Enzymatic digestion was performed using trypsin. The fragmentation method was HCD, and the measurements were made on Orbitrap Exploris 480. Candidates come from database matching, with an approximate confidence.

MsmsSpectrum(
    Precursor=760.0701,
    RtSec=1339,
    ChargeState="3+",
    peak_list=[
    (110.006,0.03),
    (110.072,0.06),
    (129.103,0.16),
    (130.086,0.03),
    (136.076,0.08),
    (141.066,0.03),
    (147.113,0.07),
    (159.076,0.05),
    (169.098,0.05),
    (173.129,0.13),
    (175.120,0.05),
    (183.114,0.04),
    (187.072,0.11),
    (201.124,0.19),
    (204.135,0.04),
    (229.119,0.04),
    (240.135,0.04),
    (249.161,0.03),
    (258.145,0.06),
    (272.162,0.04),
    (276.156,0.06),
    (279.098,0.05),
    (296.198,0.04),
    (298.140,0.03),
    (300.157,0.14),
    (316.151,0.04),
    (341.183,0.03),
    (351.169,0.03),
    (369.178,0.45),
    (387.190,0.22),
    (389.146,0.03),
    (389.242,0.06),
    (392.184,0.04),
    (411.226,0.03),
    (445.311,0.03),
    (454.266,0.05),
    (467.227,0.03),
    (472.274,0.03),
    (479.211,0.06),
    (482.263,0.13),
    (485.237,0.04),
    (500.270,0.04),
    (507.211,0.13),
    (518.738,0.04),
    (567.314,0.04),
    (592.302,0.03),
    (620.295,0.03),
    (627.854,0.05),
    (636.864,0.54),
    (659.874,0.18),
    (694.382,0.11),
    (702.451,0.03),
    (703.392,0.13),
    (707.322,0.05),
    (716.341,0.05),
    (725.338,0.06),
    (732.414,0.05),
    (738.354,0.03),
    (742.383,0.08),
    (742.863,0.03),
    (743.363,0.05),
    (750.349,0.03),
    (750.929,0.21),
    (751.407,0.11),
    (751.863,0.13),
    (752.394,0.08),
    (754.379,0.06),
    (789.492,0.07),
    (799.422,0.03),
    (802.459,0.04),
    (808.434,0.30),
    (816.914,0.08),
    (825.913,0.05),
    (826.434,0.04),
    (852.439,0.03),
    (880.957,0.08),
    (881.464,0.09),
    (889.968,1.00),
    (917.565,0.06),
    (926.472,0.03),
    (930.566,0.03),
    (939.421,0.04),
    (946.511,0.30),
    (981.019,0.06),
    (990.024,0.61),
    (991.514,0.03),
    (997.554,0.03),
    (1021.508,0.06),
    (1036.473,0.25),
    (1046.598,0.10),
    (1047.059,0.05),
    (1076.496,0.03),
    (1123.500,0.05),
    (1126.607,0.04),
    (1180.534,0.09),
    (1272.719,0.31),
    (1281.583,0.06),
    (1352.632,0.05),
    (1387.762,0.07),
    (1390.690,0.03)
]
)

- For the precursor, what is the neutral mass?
  2277.188 Da [(m/z − 1.00728) × 3].

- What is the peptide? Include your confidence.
  ADISIYDIDPEEKSGKKIEK
Match confidence: 0.99

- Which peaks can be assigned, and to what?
  129.103 is y1-H2O, 130.086 is y1-NH3, 136.076 is Y immonium, 147.113 is y1, 159.076 is a2, 173.129 is IS-CO internal, 183.114 is IS-H2O internal, 187.072 is b2, 201.124 is IS internal, 229.119 is DI internal, 258.145 is y2-H2O, 272.162 is a3, 276.156 is y2, 279.098 is YD internal, 298.140 is DIS-H2O internal, 300.157 is b3, 316.151 is DIS internal, 369.178 is b4-H2O, 387.190 is b4, 389.242 is y3, 392.184 is IYD internal, 482.263 is b5-H2O, 500.270 is b5, 507.211 is YDID internal, 627.854 is y11-H2O++, 636.864 is y11++, 694.382 is y12++, 702.451 is y6, 750.929 is y13++, 789.492 is y7, 799.422 is y14-H2O++, 808.434 is y14++, 880.957 is y15-H2O++, 881.464 is y15-NH3++, 889.968 is y15++, 946.511 is y16++, 981.019 is y17-H2O++, 990.024 is y17++, 1272.719 is y11, 1387.762 is y12